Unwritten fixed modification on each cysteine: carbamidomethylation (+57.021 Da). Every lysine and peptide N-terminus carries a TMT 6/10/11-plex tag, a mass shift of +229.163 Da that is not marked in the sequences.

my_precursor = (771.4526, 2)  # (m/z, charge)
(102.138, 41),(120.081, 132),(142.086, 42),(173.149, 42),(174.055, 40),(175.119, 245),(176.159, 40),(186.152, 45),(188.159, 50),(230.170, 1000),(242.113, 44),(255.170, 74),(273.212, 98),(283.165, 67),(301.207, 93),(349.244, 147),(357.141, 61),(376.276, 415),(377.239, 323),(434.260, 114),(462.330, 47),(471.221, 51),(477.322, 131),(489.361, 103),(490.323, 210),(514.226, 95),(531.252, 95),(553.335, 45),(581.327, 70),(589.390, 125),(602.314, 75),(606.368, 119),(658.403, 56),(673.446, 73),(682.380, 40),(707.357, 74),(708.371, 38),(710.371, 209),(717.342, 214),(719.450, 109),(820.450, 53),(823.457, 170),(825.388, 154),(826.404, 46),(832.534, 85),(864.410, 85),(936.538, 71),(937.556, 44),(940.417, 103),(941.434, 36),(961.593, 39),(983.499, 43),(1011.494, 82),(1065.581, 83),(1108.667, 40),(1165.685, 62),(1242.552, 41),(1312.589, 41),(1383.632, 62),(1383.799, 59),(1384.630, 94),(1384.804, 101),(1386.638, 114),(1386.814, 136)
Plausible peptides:
- FGFEIIETK - almost certain, 99%
Chemical formula: C68[13C]8H118N12[15N]2O19
Calculated monoisotopic mass: 1540.8907 Da
Precursor mass error: -0.0 ppm
Matched intensity: 47%
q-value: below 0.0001
Organism: Rattus norvegicus
Precursor neutral mass: 1540.891 Da
Residues the ladder does not order: none
Fragment ions: 120.081 -> imm F, 230.170 -> tag ion, 349.244 -> a1, 376.276 -> y1, 377.239 -> b1, 434.260 -> b2, 477.322 -> y2, 553.335 -> a3, 581.327 -> b3, 606.368 -> y3, 682.380 -> a4, 710.371 -> b4, 719.450 -> y4, 823.457 -> b5, 832.534 -> y5, 936.538 -> b6, 1065.581 -> b7

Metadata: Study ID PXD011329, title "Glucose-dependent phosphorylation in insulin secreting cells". The sample analysed here came from Rattus norvegicus. Experimental condition: strain: INS-1E; material: cell lysate; medium: Krebs-Ringer bicarbonate HEPES buffer; multiplexed conditions: high glucose 16.7 mM and low glucose 2.5 mM at 5, 30 and 60 min. Proteins were digested with trypsin. Spectra from LTQ Orbitrap Elite.